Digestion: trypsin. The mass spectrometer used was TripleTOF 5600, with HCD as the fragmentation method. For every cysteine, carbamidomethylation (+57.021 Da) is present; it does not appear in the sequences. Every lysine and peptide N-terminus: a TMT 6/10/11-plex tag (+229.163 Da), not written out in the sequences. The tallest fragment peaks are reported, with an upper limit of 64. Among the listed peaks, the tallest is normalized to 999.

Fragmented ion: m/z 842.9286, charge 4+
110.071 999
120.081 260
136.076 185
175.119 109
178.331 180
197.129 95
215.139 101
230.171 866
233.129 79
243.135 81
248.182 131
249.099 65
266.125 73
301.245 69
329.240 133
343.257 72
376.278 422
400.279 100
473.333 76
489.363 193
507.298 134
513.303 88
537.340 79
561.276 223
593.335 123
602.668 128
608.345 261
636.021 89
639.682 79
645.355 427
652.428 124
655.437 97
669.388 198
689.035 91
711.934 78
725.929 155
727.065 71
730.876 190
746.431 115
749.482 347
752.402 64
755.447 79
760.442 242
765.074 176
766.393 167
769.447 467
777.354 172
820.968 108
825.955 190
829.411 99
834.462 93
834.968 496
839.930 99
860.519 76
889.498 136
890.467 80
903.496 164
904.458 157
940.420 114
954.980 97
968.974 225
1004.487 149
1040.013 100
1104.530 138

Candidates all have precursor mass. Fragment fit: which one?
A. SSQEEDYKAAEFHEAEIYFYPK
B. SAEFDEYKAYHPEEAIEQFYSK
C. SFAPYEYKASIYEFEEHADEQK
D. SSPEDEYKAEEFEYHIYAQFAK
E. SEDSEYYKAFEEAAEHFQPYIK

Answer: E
Tally of matched b and y ions: 2 for A, 1 for B, 1 for C, 1 for D and 15 for E.

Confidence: almost certain
Fragment matches: 110.071 is imm. H, 120.081 is imm. F, 136.076 is imm. Y, 230.171 is cleaved tag, 376.278 is y_1, 489.363 is y_2, 561.276 is b_3, 652.428 is y_3, 730.876 is b_8^2, 749.482 is y_4, 766.393 is b_9^2, 777.354 is b_5, 839.930 is b_10^2, 860.519 is y_5-NH3, 904.458 is b_11^2, 940.420 is b_6, 968.974 is b_12^2, 1004.487 is b_13^2, 1040.013 is b_14^2, 1104.530 is b_15^2